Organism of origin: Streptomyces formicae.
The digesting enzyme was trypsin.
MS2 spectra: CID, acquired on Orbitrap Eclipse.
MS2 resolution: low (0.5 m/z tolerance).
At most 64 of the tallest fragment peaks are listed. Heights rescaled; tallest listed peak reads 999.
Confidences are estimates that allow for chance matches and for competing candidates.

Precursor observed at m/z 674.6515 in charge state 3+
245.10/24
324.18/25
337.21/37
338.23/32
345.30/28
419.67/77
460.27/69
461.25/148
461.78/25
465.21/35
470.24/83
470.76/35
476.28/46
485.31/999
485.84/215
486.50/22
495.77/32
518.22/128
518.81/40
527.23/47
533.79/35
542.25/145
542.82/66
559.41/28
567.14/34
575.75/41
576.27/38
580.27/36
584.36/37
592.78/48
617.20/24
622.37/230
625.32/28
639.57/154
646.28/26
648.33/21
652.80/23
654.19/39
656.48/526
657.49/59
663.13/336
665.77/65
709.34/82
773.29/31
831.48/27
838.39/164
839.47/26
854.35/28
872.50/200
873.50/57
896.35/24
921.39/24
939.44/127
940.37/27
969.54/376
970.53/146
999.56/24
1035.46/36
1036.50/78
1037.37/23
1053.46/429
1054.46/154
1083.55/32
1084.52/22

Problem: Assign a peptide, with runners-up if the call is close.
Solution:
1. (+304.21)-C(+57.02)DEETNPPESVDLGR: 0.99

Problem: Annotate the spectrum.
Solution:
ion	m/z
y3	345.30
y4	460.27
b1	465.21
b5++	470.24
y9++	485.31
y10++	542.25
y5	559.41
b7++	575.75
b2	580.27
y11++	592.78
y6	646.28
b3	709.34
b4	838.39
y8	872.50
y8 M+1	873.50
b5-H2O	921.39
b5	939.44
b5 M+1	940.37
y9	969.54
y9 M+1	970.53
b6-H2O	1035.46
b6	1053.46
b6 M+1	1054.46
y10	1083.55
y10 M+1	1084.52

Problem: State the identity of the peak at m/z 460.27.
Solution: The peak at m/z 460.27 belongs to y4, i.e. the last 4 residues (DLGR), charge 1+.

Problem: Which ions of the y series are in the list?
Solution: y3, y4, y5, y6, y8, y9, y10 and y11.